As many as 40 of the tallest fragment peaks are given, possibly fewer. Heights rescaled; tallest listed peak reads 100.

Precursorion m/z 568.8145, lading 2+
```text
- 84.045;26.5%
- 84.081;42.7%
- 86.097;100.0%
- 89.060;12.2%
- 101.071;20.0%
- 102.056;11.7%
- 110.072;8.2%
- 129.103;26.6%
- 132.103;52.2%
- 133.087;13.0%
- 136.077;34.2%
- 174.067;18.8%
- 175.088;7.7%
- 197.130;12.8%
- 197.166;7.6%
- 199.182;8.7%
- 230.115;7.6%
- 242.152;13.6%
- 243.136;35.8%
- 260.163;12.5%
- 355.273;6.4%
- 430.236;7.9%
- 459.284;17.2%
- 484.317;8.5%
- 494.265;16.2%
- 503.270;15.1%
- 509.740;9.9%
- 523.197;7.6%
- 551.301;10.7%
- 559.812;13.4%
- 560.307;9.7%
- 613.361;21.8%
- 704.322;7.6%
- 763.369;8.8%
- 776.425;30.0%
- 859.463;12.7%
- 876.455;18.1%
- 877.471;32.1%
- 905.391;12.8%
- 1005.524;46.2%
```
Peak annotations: 84.045 = immonium E-H2O | 84.081 = immonium K-NH3 | 86.097 = immonium L/I | 101.071 = immonium Q | 102.056 = immonium E | 132.103 = y1 | 136.077 = immonium Y | 230.115 = internal TQ | 242.152 = y2-H2O | 243.136 = y2-NH3 | 260.163 = y2 | 355.273 = b3 | 430.236 = b7-H2O++ | 484.317 = b4 | 494.265 = b8-H2O++ | 503.270 = b8++ | 559.812 = p-H2O++ | 560.307 = p-NH3++ | 613.361 = b5 | 776.425 = b6 | 859.463 = b7-H2O | 877.471 = b7 | 1005.524 = b8
Match: KLLEEYTQL [98%]
Modified residues: none
Elemental formula: C52H85N11O17
Precursor mass error: +1.7 ppm
Matched intensity: 73%
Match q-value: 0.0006
Neutral mass: 1135.614 Da
Residues the ladder does not order: K1-L3

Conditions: The analysed material came from Homo sapiens. Conditions of this sample: run type: fraction series; strain: SK-N-MC expressing HLA-A*02:01; material: cells; health: Ewing sarcoma; treatment: interferon gamma; dose: 100 IU/mL; time: 24 h; extract: HLA class I peptides (bb7.2 immunoprecipitation); fraction: 1. These peptides were analyzed without prior protease digestion. Peptides were fragmented with HCD and the spectra were recorded on Orbitrap Fusion.